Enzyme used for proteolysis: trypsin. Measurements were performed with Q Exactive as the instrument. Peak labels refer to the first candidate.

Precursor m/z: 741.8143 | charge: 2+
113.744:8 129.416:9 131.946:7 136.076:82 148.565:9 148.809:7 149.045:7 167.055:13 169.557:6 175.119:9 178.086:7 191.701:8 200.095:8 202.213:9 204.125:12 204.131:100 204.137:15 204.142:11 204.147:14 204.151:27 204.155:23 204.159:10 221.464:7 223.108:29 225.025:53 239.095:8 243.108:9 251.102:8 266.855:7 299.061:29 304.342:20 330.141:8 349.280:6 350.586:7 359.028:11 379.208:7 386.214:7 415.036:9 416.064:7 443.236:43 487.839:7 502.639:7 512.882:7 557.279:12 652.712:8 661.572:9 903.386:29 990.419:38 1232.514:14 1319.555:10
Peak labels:
136.076 imm. Y
443.236 y4
990.419 y8
223.108 a2
903.386 y7
1232.514 y11
557.279 y5
1319.555 y12
175.119 y1
243.108 GGQ internal
251.102 b2
330.141 SGGQ internal
386.214 y3
Peptide matches:
* YSGGQSC[Carbamidomethyl]WNGPNR [99%]
Mass error: +2.3 ppm | Matched intensity: 36% | Bond coverage: 8 of 12 | Observed mass: 1481.614 Da